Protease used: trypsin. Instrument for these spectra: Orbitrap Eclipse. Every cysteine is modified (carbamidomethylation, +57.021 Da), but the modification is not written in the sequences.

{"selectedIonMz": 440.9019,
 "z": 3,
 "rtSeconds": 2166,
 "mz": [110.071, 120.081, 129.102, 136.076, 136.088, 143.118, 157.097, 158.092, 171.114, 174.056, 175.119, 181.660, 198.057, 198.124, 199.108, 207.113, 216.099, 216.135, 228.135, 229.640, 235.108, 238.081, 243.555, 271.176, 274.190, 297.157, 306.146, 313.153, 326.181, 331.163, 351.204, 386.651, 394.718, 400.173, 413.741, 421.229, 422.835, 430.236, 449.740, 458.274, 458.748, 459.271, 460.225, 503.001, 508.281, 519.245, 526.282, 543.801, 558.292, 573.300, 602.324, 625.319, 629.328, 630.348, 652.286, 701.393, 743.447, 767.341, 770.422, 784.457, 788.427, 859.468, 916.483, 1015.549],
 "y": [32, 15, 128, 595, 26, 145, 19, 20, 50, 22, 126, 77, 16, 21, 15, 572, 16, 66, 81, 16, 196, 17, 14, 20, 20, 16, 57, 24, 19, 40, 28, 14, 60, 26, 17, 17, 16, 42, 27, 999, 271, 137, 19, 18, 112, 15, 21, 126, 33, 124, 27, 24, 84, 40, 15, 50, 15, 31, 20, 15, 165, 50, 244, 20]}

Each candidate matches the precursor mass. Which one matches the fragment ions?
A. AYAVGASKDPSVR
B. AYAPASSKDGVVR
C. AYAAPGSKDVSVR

Select A (AYAVGASKDPSVR).

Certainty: confident, 99%
Fragment ions: 129.10 int(VG-CO) | 136.08 immonium Y | 143.12 int(AV-CO) | 157.10 int(VG) | 158.09 y1-NH3 | 171.11 int(AV) | 175.12 y1 | 198.12 int(SK-H2O) | 207.11 a2 | 216.10 int(GAS) | 216.14 int(SK) | 228.14 int(AVG) | 229.64 y4++ | 235.11 b2 | 274.19 y2 | 306.15 b3 | 313.15 int(SKD-H2O) | 331.16 int(SKD) | 351.20 y6++ | 394.72 y7++ | 421.23 y8-H2O++ | 430.24 y8++ | 449.74 y9-H2O++ | 458.27 y4 | 458.75 y9++ | 508.28 y10++ | 543.80 y11++ | 573.30 y5 | 701.39 y6 | 770.42 y7-H2O | 788.43 y7 | 859.47 y8 | 916.48 y9 | 1015.55 y10